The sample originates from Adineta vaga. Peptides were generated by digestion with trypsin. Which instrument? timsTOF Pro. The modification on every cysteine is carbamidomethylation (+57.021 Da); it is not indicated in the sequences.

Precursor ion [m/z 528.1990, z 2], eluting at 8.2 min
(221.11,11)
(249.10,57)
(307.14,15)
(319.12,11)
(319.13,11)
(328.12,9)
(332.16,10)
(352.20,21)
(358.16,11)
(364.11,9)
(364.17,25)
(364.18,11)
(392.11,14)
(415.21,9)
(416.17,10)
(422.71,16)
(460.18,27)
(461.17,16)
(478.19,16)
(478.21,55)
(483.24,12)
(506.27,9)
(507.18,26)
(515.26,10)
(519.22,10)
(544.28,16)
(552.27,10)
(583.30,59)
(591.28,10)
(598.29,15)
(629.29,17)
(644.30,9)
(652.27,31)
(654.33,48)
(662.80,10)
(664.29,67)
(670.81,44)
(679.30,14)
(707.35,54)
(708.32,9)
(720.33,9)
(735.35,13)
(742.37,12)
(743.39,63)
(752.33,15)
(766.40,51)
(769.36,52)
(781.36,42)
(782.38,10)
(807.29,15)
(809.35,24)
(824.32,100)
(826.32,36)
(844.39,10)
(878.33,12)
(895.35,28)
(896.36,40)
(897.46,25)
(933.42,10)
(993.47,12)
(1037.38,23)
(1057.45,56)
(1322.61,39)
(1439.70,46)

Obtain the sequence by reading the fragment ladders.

Precursor m/z 528.1990 at 2+ works out to 1054.383 Da neutral mass.

y series, read from the C-terminus, beginning at water plus a proton (19.018):
y2 307.14: +288.12 = tentatively C(+57.02) + K, order unknown
y3 364.17: +57.03 = G
y4 478.21: +114.04 = N
y5 664.29: +186.08 = W
y6 824.32: +160.03 = C(+57.02)
y7 895.35: +71.03 = A
Interval from the last y ion to the full peptide (MH+): 160.04 = C(+57.02)

These singly charged ions give only part of the sequence: CACWNG<288.12>.

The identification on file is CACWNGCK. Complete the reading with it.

C(cam)K accounts for the 288.12 gap (calc. 288.126).
The peptide's calculated mass is 1054.378 Da.

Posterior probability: 0.99
Interpreted peaks: y6 = 824.32 | y5 = 664.29 | y4 = 478.21 | y7 = 895.35 | y3 = 364.17 | y2 = 307.14 | y6-NH3 = 807.29 | b3 = 392.11 | y7-NH3 = 878.33 | a3 = 364.11